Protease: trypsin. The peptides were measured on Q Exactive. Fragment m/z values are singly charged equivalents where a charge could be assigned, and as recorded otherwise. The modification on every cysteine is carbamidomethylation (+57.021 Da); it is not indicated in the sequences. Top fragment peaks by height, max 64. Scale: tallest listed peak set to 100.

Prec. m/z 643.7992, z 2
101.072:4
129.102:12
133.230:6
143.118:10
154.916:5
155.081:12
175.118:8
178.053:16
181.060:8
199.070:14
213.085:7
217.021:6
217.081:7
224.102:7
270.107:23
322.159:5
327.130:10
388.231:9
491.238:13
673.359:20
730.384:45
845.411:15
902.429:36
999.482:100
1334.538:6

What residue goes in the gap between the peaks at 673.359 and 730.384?
The spacing of 57.025 matches glycine (G), whose residue mass is 57.021.

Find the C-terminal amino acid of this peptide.
It is arginine (R).

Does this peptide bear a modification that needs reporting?
No reportable modification.

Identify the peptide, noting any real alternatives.
ESAPGDGPSTVNR (confidence 99%)

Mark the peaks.
y1 175.118 | y3 388.231 | y6 673.359 | y7 730.384 | y8 845.411 | y9 902.429 | y10 999.482 | b2 217.081 | y10-18^2 491.238 | b2-18 199.070 | b3-18 270.107 | int(PG) 155.081 | int(PGDG) 327.130

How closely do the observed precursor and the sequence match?
Calc. m/z 643.8022, error -4.7 ppm.

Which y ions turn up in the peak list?
y1, y3, y6, y7, y8, y9 and y10.

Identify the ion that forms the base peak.
Ion: y10. m/z: 999.482. Corresponds to the last 10 residues (PGDGPSTVNR), charge 1+.

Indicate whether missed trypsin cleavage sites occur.
There are none.